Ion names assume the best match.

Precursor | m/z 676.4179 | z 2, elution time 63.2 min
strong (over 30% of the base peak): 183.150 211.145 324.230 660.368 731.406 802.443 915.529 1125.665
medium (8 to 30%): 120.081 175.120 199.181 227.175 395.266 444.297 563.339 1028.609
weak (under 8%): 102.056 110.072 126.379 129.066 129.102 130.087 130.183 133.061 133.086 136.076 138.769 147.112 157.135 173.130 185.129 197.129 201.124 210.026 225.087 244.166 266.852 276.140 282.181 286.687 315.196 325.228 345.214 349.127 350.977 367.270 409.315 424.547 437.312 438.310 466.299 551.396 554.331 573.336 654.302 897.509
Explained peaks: imm E (102.056) | int(LA-CO) (157.135) | y(1) (175.120) | int(LP-CO) (183.150) | int(LA) (185.129) | a(2) (199.181) | int(LP) (211.145) | b(2) (227.175) | b(3) (324.230) | int(PILA) (395.266) | b(4) (437.312) | y(4) (444.297) | y(11)-H2O++ (554.331) | y(11)++ (563.339) | y(5) (573.336) | y(6) (660.368) | y(7) (731.406) | y(8) (802.443) | y(9)-H2O (897.509) | y(9) (915.529) | y(10) (1028.609) | y(11) (1125.665)
Proposed sequence: LLPILAASEGLVR (99%)
Precursor mass error: -1.7 ppm | Cleavages seen: 9 of 12 | Protein: Importin N-terminal domain-containing protein (FUG_LOCUS251678, A0A2H3GW45) | Neutral mass: 1350.821 Da | Order not shown by the fragments: G10-V12

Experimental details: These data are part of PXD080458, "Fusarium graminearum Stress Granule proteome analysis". The sample comes from Fusarium graminearum. Experimental condition: extract: stress granule-enriched fraction. The digestion used trypsin. Source instrument: Q Exactive.